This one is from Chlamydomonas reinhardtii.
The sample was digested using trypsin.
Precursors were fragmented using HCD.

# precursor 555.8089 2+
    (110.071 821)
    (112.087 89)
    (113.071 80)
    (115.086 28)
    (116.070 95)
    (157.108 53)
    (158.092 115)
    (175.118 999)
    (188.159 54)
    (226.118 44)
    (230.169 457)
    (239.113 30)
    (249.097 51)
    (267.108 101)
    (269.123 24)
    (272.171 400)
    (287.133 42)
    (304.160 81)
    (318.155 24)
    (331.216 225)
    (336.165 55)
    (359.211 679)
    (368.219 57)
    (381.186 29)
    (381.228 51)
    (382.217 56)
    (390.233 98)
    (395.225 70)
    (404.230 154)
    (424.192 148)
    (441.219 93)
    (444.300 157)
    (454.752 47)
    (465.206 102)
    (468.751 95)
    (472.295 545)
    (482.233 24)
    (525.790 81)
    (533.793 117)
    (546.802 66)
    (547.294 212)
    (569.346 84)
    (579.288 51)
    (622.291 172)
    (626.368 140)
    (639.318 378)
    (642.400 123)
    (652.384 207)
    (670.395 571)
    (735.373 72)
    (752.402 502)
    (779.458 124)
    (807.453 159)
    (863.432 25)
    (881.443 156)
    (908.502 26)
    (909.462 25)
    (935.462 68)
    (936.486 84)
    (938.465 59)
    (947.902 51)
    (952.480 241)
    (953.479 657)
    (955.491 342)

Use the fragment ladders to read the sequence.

The precursor sits at m/z 555.8089 with charge 2+, so the neutral mass is 1109.603 Da.

In the y series, reading runs from the C-terminus and begins at water plus a proton (19.018):
y1 175.118: +156.100 = R
y2 304.160: +129.042 = E
y3 441.219: +137.059 = H
y5 639.318: +198.099 = maybe P + T; order not shown
y6 752.402: +113.084 = L/I
From the last y ion to the whole peptide (MH+): 358.21 = E with the terminal +229.16

Beginning at a proton (1.007), read the b ions from the N-terminus:
b1 359.211: +358.204 = E with the terminal +229.16
b2 472.295: +113.084 = L/I
b3 569.346: +97.051 = P
b4 670.395: +101.049 = T
b5 807.453: +137.058 = H
From the last b ion to the whole peptide (MH+, less water): 285.15 = maybe E + R, or V + W; order not shown

The spectrum matches (+229.16)-ELPTHER, whose calculated mass is 1109.603 Da. Note that the steps do not separate L from I.

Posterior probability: 0.99
Explained peaks: {"immonium H": 110.07, "immonium R-NH3": 112.09, "y1-H2O": 157.11, "y1-NH3": 158.09, "y1": 175.12, "intact tag": 230.17, "internal-TH": 239.11, "internal-HE-H2O": 249.10, "internal-HE": 267.11, "y2-NH3": 287.13, "y2": 304.16, "internal-PTH-H2O": 318.16, "a1": 331.22, "internal-PTH": 336.17, "b1": 359.21, "b5-H2O^2": 395.23, "b5^2": 404.23, "y3-NH3": 424.19, "y3": 441.22, "a2": 444.30, "internal-PTHE": 465.21, "b6^2": 468.75, "b2": 472.30, "precursor-H2O^2": 546.80, "precursor-NH3^2": 547.29, "b3": 569.35, "y5-NH3": 622.29, "y5": 639.32, "a4": 642.40, "b4-H2O": 652.38, "b4": 670.40, "y6-NH3": 735.37, "y6": 752.40, "a5": 779.46, "b5": 807.45}